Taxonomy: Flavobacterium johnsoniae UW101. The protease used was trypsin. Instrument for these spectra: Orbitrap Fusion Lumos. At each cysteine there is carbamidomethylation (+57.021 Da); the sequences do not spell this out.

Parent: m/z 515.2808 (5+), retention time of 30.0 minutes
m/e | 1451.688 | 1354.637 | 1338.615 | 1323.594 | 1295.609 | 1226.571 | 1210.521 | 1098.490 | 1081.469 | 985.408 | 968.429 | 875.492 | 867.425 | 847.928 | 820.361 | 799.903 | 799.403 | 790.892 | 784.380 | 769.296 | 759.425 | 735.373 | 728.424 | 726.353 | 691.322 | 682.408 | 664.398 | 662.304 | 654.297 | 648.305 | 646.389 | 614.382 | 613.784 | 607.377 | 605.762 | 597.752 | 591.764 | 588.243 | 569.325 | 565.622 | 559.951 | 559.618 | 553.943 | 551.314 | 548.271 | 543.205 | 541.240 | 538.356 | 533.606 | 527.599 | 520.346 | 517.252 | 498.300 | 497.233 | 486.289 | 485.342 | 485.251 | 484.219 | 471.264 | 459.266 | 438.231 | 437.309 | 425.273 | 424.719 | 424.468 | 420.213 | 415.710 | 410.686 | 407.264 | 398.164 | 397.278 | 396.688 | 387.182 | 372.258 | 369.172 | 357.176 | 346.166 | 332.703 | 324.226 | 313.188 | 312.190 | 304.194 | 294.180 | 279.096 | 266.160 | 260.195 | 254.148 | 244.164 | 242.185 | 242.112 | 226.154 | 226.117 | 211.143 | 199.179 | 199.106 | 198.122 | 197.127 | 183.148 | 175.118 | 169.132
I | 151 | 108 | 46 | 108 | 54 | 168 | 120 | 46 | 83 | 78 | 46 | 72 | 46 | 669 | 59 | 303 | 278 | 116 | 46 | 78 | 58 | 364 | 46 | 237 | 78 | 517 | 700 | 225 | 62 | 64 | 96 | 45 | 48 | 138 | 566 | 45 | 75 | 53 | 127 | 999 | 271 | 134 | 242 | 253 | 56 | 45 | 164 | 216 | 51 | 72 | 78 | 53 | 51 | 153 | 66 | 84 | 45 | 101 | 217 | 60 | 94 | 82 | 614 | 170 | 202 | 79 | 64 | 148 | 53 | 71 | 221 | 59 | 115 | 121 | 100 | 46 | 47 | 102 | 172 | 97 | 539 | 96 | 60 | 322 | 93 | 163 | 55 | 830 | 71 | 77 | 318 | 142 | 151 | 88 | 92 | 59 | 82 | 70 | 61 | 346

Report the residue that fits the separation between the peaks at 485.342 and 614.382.
The step is 129.040; glutamate (E) has residue mass 129.043 and matches it.

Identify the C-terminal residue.
Lysine [K].

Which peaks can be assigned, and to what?
244.164 (y2); 372.258 (y3); 485.342 (y4); 614.382 (y5); 728.424 (y6); 875.492 (y7); 735.373 (y12(2+)); 799.403 (y13(2+)); 847.928 (y14(2+)); 565.622 (y14(3+)); 199.106 (b2); 312.190 (b3); 425.273 (b4); 538.356 (b5); 682.408 (b7); 226.154 (y2-18); 790.892 (y13-17(2+)); 294.180 (b3-18); 407.264 (b4-18); 520.346 (b5-18); 607.377 (b6-18); 664.398 (b7-18); 397.278 (a4); 169.132 (int(PV-28)); 183.148 (int(PL-28)); 197.127 (int(PV)); 198.122 (int(PQ-28)); 211.143 (int(PL)); 226.117 (int(PQ)); 242.112 (int(SGP)); 242.185 (int(LK)); 254.148 (int(GPV)); 324.226 (int(PLI)); 357.176 (int(NEL)); 398.164 (int(PQGD)); 437.309 (int(PLII)); 691.322 (int(PQGDRH)); 799.903 (y13(2+) isotope)

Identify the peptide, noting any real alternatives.
TPLIISGPVPQGDRHEFNELKPK
Estimated confidence: near certain, 99%